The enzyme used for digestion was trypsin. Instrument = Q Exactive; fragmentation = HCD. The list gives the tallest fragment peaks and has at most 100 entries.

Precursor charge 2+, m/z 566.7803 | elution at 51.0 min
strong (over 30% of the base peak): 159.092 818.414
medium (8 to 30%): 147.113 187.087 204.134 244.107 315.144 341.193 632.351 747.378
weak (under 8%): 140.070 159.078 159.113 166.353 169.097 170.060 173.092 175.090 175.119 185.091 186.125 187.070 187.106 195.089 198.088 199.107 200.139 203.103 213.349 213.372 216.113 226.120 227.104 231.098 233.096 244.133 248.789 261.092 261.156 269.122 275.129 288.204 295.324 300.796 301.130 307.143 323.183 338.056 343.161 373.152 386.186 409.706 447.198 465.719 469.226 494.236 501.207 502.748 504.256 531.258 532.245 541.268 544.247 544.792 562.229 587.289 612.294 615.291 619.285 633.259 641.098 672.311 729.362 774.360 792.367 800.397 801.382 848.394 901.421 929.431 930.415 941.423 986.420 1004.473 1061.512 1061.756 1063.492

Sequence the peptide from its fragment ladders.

The precursor sits at m/z 566.7803 with charge 2+, so the neutral mass is 1131.546 Da.

y series, read from the C-terminus, starting from water plus a proton (19.018):
y1 147.113: +128.095 = K
y2 204.134: +57.021 = G
y3 341.193: +137.059 = H
y4 504.256: +163.063 = Y
y5 632.351: +128.095 = K
y6 747.378: +115.027 = D
y7 818.414: +71.036 = A
y9 1061.512: +243.098 = a gap consistent with D + Q, or E + N, or G + W
What remains between the final y ion and the whole peptide (MH+)? 71.04 = A

Take a proton (1.007) as the start and read the b series from the N-terminus:
b? 315.144: +314.137 = a gap consistent with Q + W
b? 386.186: +71.042 = A
b? 501.207: +115.021 = D
b? 792.367: +291.160 = a gap consistent with K + Y
b? 929.431: +137.064 = H
Gap between the last b ion and the whole peptide (MH+, less water): 185.11 = a gap consistent with G + K

So far the sequence reads A<gap 243.098>ADKYHGK, with masses in place of the unread parts.

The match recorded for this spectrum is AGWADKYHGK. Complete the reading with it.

GW accounts for the 243.098 gap (calc. 243.101).
Total: 1131.546 Da calculated, 1131.546 Da from the precursor.

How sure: 0.99
Peak assignments: 159.092: imm(W), 818.414: y7, 204.134: y2, 341.193: y3, 747.378: y6, 315.144: b3, 632.351: y5, 244.107: internal-GW, 147.113: y1, 216.113: internal-GW-CO, 504.256: y4, 186.125: y2-H2O, 792.367: b7, 386.186: b4, 774.360: b7-H2O, 800.397: y7-H2O, 502.748: y8(2+), 187.106: y2-NH3, 544.247: internal-DKYH, 323.183: y3-H2O, 531.258: y9(2+), 301.130: internal-YH, 929.431: b8, 1061.512: y9, 729.362: y6-H2O, 195.089: internal-HG, 159.078: internal-AD-CO, 801.382: y7-NH3, 373.152: internal-WAD, 501.207: b5, 494.236: y8-NH3(2+), 187.070: internal-AD, 409.706: y7(2+)